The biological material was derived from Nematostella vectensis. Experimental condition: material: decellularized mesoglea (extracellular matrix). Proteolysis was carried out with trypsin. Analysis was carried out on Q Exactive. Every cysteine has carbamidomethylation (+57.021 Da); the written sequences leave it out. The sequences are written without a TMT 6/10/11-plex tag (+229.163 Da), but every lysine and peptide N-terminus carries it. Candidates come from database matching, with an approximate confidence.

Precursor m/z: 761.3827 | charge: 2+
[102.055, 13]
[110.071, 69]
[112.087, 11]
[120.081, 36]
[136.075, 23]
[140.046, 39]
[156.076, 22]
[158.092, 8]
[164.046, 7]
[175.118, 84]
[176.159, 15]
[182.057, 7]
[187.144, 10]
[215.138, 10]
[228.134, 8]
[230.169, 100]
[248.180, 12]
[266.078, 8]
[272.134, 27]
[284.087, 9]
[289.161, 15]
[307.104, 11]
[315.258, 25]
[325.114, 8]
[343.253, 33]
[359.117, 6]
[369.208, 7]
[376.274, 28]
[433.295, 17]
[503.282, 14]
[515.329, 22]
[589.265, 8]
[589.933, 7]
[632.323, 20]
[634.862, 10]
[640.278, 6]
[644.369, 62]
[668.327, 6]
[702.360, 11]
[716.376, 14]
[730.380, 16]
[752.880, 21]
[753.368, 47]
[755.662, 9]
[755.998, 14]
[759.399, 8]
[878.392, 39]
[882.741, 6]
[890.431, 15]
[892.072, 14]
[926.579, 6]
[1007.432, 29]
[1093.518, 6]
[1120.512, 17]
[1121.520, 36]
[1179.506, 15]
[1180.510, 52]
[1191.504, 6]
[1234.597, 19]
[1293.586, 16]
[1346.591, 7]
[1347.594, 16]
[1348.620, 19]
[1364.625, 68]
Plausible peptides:
#1 ICEMDEIINR (prob. 99%)
Molecular formula: C60[13C]4H109N16[15N]O21S2 | Precursor error: -1.4 ppm | Cleavages seen: 9 of 9 | Residues whose order the peaks leave open: none
Peaks accounted for: 102.055 (Imm-E); 112.087 (Imm-R-NH3); 158.092 (y1-NH3); 175.118 (y1); 230.169 (tag ion); 272.134 (y2-NH3); 289.161 (y2); 315.258 (a1); 343.253 (b1); 503.282 (b2); 515.329 (y4); 632.323 (b3); 644.369 (y5); 759.399 (y6); 878.392 (b5); 890.431 (y7); 1007.432 (b6); 1120.512 (b7); 1179.506 (y9)